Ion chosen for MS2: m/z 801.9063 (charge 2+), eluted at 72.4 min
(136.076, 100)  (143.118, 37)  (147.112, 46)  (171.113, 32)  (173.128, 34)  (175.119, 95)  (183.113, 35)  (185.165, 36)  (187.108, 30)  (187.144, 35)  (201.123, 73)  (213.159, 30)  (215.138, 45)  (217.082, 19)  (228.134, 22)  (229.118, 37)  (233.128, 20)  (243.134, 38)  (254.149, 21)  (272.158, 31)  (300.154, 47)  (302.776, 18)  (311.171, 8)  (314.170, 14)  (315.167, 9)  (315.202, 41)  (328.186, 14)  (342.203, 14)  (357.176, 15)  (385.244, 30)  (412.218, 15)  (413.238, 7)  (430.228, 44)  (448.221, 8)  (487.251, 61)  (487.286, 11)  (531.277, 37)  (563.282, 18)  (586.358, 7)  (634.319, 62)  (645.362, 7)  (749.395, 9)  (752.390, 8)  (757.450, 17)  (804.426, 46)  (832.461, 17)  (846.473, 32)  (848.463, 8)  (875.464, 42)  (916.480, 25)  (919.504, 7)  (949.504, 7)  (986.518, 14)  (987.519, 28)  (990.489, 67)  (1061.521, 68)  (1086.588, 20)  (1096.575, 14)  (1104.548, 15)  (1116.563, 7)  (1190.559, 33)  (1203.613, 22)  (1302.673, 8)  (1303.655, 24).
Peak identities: 1061.521: y(11); 990.489: y(10); 634.319: y(6); 487.251: y(5); 300.154: b(3); 147.112: y(1); 804.426: y(8); 430.228: y(4); 875.464: y(9); 1190.559: y(12); 272.158: a(3); 187.108: y(2)-NH3; 385.244: a(4); 1303.655: y(13); 412.218: y(4)-H2O; 357.176: N[+0.9840]AGI internal; 314.170: LEA internal; 342.203: DLL internal; 315.167: y(3)-H2O; 413.238: b(4); 1116.563: b(11)
Rank 1: ADLLEAN[+0.9840]AGIFGPQ[+0.9840]GK (0.99)
Intensity explained: 39%
Bond coverage: 10 of 15
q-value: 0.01
Order not shown by the fragments: A1-L3, G9-I10, P13-G15

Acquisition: Ancient dental calculus from individuals at archaeological sites in the Eastern Eurasian steppe was analysed by shotgun proteomics to detect dietary milk proteins. The aim was to date the onset of ruminant and horse dairying across about 5000 years. Digestion was done with trypsin. Instrument = Q Exactive.